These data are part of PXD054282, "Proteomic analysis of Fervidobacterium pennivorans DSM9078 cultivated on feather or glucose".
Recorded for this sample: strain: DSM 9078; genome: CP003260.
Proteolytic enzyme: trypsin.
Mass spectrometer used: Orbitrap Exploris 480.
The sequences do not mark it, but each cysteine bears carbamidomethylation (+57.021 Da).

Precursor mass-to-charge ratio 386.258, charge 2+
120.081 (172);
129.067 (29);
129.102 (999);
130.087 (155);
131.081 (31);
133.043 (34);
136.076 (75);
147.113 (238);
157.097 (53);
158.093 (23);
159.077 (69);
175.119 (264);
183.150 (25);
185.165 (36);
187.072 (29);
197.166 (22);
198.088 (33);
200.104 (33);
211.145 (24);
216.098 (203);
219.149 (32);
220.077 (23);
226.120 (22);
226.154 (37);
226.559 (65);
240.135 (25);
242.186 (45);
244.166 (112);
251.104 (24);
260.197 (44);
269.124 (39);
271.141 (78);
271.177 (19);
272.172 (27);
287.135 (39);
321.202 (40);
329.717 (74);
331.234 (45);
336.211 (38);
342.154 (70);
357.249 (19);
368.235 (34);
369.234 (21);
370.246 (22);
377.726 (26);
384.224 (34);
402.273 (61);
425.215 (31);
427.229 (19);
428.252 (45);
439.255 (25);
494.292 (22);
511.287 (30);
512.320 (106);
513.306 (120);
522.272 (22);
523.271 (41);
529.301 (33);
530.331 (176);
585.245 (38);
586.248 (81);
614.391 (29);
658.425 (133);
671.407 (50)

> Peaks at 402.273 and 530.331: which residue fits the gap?
They sit 128.058 apart, and that matches glutamine (Q) (residue mass 128.059).

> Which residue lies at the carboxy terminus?
Lysine, i.e. K.

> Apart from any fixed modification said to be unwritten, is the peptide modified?
No reportable modification.

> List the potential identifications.
LKQAAIK (very high, 99%)

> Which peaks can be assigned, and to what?
147.11 [y1] | 260.20 [y2] | 331.23 [y3] | 402.27 [y4] | 530.33 [y5] | 658.43 [y6] | 329.72 [y6^2+] | 242.19 [b2] | 370.25 [b3] | 512.32 [b5] | 129.10 [y1-H2O] | 130.09 [y1-NH3] | 513.31 [y5-NH3] | 321.20 [y6-NH3^2+] | 271.14 [internal QAA] | 384.22 [internal QAAI]

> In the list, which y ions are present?
y1, y2, y3, y4, y5 and y6.

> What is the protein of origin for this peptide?
8-amino-7-ketopelargonate synthase (Ferpe_1636, H9UDV1), residues 58 to 64.

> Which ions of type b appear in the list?
b2, b3 and b5.